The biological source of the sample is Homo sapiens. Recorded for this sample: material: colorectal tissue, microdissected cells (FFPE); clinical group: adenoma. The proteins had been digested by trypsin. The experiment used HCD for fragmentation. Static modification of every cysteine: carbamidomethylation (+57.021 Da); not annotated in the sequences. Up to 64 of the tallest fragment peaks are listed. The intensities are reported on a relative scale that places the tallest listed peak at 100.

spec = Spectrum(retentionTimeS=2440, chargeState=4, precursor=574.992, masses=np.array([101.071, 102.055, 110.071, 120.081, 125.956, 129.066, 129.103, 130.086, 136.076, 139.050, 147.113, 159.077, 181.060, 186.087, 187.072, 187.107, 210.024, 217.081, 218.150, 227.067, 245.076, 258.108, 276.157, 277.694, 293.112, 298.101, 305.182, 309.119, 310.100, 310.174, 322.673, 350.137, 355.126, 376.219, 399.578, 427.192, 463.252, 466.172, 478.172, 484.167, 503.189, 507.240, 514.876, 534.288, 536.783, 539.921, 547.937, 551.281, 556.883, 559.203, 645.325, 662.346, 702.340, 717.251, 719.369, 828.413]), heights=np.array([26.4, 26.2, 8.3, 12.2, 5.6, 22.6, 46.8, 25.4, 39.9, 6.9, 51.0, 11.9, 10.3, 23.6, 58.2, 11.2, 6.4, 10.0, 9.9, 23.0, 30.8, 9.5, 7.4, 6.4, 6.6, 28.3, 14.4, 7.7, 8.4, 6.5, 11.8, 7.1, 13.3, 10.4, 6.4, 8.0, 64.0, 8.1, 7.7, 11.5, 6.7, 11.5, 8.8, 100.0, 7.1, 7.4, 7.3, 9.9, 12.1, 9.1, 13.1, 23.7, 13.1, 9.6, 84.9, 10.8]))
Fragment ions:
* 147.113 = y1 +K
* 218.150 = y2 +A
* 305.182 = y3 +S
* 376.219 = y4 +A
* 463.252 = y5 +S
* 534.288 = y6 +A
* 662.346 = y7 +Q
* 719.369 = y8 +G
* 245.076 = b2 +ED
* 129.103 = y1-H2O
* 130.086 = y1-NH3
* 645.325 = y7-NH3
* 322.673 = y7-H2O 2+
* 702.340 = y8-NH3
* 227.067 = b2-H2O
* 298.101 = b3-H2O
* 355.126 = b4-H2O
* 484.167 = b5-H2O
* 717.251 = b13-NH3 2+
* 102.055 = a1
* 217.081 = a2
* 129.066 = int. AG
* 159.077 = int. AS
* 186.087 = int. QG
* 187.072 = int. DA
* 258.108 = int. AGE
* 293.112 = int. EY
* 350.137 = int. GEY
* 101.071 = imm Q
* 110.071 = imm H
* 136.076 = imm Y
First choice: EDAGEYECHASNSQGQASASAK
ID confidence: probable
Other contenders: -
Formula: C90H137N29O40S
Theoretical neutral mass: 2295.9298 Da
Backbone bonds with an ion: 9 of 21
Taxon: Homo sapiens